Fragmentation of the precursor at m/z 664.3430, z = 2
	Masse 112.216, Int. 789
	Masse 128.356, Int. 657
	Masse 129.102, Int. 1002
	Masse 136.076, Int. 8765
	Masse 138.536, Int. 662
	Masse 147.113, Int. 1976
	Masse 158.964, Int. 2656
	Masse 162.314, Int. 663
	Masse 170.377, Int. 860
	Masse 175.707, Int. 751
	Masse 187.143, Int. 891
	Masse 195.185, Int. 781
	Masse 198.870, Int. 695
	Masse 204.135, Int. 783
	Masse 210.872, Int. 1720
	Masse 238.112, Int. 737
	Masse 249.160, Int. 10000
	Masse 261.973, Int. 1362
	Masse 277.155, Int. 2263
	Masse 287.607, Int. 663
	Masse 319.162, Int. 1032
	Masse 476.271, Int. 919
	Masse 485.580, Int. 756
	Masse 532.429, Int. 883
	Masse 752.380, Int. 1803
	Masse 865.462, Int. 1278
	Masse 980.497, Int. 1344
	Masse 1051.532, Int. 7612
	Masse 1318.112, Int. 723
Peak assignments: y1 at 147.11 | y4 at 476.27 | y6 at 752.38 | y7 at 865.46 | y8 at 980.50 | y9 at 1051.53 | b2 at 277.16 | y1-H2O at 129.10 | a2 at 249.16 | imm(Y) at 136.08
Best hit: YIADLFEESIK (confidence 99%)
PTMs: none
Calculated mass: 1326.6707 Da
Explained intensity: 67%
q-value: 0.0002
Protein match: Aspartyl/glutamyl-tRNA(Asn/Gln) amidotransferase subunit B (gatB, A0A2K5AQK2)
Organism: Candidatus Nitrosocaldus
Measured neutral mass: 1326.671 Da
Order not fixed by the main ion series: Y1-I2, F6-E7, E8-I10

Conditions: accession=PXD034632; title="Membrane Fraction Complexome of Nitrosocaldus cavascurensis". The sample under study is from Candidatus Nitrosocaldus cavascurensis. Sample details: material: cell membrane fraction; medium: freshwater medium with 1 mM ammonium chloride and 1 mM pyruvate; setting: bioreactor batch culture at 68 °C, pH 7.0; extract: n-dodecyl-beta-D-maltoside solubilized membrane proteins, blue-native PAGE gel bands. Protease for the digest: trypsin. Spectrometer: Q Exactive HF. Processing: isotope clusters collapsed and converted to charge 1; other peaks left as measured.